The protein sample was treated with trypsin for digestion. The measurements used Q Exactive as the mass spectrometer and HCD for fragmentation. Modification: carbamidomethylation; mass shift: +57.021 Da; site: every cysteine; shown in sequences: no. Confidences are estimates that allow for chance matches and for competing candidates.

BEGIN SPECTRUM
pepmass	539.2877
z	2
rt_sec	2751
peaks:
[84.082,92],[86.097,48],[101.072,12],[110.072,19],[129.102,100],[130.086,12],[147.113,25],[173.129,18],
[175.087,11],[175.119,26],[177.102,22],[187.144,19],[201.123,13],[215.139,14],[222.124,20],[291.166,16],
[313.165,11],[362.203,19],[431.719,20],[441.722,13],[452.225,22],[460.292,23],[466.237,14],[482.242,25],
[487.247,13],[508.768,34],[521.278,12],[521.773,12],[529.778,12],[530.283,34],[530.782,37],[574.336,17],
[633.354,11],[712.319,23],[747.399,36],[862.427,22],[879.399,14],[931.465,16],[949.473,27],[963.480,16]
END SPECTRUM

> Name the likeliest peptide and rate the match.
KW(ox)NTAVAGSK
Confidence in the match: 90%

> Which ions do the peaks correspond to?
147.113 [y1]; 291.166 [y3]; 362.203 [y4]; 633.354 [y7]; 747.399 [y8]; 949.473 [y9]; 931.465 [b9]; 466.237 [b9²⁺]; 129.102 [y1-H2O]; 130.086 [y1-NH3]; 313.165 [b2-H2O]; 530.283 [parent-H2O²⁺]; 84.082 [immonium K-NH3]; 530.782 [parent-H2O²⁺ 13C]

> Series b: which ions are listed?
b9.

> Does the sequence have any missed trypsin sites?
The missed-cleavage count is 1, with no cut after K1.

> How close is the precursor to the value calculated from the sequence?
From the calculated m/z, 539.2880, an error of -0.6 ppm follows.

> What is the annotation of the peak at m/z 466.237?
The peak at m/z 466.237 is b9²⁺: the first 9 residues (KWNTAVAGS), charge 2+.